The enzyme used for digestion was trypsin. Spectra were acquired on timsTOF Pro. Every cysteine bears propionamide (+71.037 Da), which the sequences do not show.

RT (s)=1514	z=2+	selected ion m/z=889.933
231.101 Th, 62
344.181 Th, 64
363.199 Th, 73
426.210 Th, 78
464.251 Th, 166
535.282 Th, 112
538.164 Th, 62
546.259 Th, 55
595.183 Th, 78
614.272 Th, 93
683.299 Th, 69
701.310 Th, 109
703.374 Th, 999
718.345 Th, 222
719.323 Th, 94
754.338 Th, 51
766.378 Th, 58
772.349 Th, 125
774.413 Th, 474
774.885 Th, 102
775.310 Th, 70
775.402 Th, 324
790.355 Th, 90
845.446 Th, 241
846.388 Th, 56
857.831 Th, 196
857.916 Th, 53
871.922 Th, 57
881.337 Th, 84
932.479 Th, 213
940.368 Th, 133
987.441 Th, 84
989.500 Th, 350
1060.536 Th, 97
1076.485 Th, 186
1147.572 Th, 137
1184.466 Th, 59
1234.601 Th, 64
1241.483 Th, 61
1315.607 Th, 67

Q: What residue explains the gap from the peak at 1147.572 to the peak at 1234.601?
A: The match is serine (S): gap 87.029, residue mass 87.032.

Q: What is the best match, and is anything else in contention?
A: TELGSGSSAGSAAPAATTSR, confident

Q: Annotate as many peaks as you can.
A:
231.101,b2
344.181,b3
363.199,y3
464.251,y4
535.282,y5
614.272,b7-H2O
701.310,b8-H2O
703.374,y7
718.345,y17^2
719.323,b8
766.378,y18-NH3^2
772.349,b9-H2O
774.413,y8
774.885,y18^2
790.355,b9
845.446,y9
932.479,y10
987.441,b12-H2O
989.500,y11
1060.536,y12
1076.485,b13
1147.572,y13
1234.601,y14
1315.607,b16